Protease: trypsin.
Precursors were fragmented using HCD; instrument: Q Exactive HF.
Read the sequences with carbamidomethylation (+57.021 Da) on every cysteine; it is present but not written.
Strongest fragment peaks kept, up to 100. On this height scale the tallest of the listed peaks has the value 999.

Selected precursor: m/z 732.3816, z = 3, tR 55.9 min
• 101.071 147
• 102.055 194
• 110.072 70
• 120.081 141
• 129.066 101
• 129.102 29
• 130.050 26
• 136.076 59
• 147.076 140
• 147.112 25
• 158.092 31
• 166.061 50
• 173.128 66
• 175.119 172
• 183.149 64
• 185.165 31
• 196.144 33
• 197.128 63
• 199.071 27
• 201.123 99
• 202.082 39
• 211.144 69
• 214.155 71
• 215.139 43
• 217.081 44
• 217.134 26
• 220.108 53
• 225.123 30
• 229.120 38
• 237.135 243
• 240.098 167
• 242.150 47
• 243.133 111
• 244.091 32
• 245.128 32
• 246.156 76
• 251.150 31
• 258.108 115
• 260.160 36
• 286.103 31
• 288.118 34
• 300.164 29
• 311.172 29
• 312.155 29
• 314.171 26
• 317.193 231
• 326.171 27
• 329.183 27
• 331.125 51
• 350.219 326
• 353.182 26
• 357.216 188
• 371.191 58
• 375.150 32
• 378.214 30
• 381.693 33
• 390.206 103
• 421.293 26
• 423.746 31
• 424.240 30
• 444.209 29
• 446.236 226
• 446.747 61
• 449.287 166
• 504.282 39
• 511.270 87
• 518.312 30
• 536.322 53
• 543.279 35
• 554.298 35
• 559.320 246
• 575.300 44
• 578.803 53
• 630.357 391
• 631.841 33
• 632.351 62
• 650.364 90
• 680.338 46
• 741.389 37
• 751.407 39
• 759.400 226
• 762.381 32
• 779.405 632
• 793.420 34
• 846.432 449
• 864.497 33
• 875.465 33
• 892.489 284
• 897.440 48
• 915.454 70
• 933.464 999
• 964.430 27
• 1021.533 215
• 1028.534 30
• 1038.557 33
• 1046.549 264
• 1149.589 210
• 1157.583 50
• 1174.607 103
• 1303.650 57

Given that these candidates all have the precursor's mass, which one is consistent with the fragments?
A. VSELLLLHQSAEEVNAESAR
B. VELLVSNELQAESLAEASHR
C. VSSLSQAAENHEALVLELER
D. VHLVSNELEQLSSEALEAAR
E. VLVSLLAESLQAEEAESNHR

D - VHLVSNELEQLSSEALEAAR. For the b and y ions, the match counts are 2 for A, 2 for B, 1 for C, 26 for D and 1 for E.

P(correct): 0.99
Annotation: {"y1": 175.119, "y2": 246.156, "y3": 317.193, "y4": 446.236, "y5": 559.320, "y6": 630.357, "y7": 759.400, "y8": 846.432, "y9": 933.464, "y10": 1046.549, "y11": 1174.607, "y12": 1303.650, "b2": 237.135, "b3": 350.219, "b4": 449.287, "b5": 536.322, "b6": 650.364, "b7": 779.405, "b7 2+": 390.206, "b8": 892.489, "b8 2+": 446.747, "b9": 1021.533, "b9 2+": 511.270, "b10": 1149.589, "b10 2+": 575.300, "b11 2+": 631.841, "y1-NH3": 158.092, "y3-NH3": 300.164, "y7-H2O": 741.389, "y9-H2O": 915.454, "y10-H2O": 1028.534, "y11-NH3": 1157.583, "y11-H2O 2+": 578.803, "b5-H2O": 518.312, "b6-H2O": 632.351, "b7-NH3": 762.381, "b7-NH3 2+": 381.693, "a4": 421.293, "a7": 751.407, "a8": 864.497, "internal LS-CO": 173.128, "internal SE-H2O": 199.071, "internal LS": 201.123, "internal SN": 202.082, "internal QL-CO": 214.155, "internal EL-CO": 215.139, "internal SE": 217.081, "internal EL-H2O": 225.123, "internal EQ-H2O": 240.098, "internal QL": 242.150, "internal EL": 243.133, "internal NE": 244.091, "internal HL": 251.150, "internal EQ": 258.108, "internal SEA": 288.118, "internal QLS-H2O": 311.172, "internal EAL": 314.171, "internal QLS": 329.183, "internal SNE": 331.125, "internal LEQ-H2O": 353.182, "internal LEQ": 371.191, "internal SSEA": 375.150, "internal SNEL": 444.209, "imm Q": 101.071, "imm E": 102.055, "imm H": 110.072}